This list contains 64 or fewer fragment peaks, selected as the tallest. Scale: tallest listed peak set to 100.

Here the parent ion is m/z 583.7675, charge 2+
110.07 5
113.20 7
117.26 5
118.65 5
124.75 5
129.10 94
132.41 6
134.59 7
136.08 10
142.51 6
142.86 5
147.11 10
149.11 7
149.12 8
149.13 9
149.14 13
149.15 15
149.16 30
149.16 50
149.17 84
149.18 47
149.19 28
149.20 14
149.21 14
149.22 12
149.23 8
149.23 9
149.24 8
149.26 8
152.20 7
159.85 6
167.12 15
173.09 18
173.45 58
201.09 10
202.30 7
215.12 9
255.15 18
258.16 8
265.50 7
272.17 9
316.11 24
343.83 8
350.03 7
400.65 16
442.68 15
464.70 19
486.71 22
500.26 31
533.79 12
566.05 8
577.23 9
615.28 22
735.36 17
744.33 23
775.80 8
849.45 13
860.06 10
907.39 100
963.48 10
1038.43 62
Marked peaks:
ion	m/z
y2 +PR	272.17
y4 +NN	500.26
y5 +D	615.28
y6 +E	744.33
y7 +Y	907.39
y8 +M	1038.43
y2-17	255.15
imm. Y	136.08
Suggested sequence: KMYEDNNPR
Confidence in the match: secure, 99%
Elemental formula: C48H75N15O17S
Mass error: +1.6 ppm
Explained intensity: 24%
Bonds covered: 6 of 8
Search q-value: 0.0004
From protein: Enhanced serine sensitivity protein SseB (HMPREF0397_0422, D5RB37)
Species: Fusobacterium nucleatum
Precursor neutral mass: 1165.520 Da
Order not fixed by the main ion series: P8-R9

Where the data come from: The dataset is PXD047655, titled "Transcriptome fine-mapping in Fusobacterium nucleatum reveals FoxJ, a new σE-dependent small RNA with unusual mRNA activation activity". Sample origin: Fusobacterium nucleatum subsp. nucleatum ATCC 23726. Recorded for this sample: strain: ATCC 23726; material: cells; genome: NZ_CP028109.1. Proteolytic enzyme: trypsin. Tandem mass spectra were obtained on Orbitrap Fusion by means of HCD fragmentation.